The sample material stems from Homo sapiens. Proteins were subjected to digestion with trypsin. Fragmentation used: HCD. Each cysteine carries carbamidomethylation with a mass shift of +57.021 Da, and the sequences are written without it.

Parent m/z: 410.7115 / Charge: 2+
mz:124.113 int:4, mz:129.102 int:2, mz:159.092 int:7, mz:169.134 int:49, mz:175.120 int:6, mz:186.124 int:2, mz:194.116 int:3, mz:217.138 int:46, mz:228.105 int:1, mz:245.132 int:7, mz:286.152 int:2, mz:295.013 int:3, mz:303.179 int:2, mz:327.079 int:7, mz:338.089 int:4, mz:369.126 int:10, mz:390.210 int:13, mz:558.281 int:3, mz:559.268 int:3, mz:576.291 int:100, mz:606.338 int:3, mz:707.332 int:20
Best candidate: IMWSQR
Probability: 0.95
Formula: C36H57N11O9S
Matched intensity: 70%
Neutral mass: 819.408 Da
Residues the ladder does not order: none
Peak identities: 175.120: y1; 303.179: y2; 390.210: y3; 576.291: y4; 707.332: y5; 245.132: b2; 286.152: y2-NH3; 558.281: y4-H2O; 559.268: y4-NH3; 217.138: a2; 159.092: Imm-W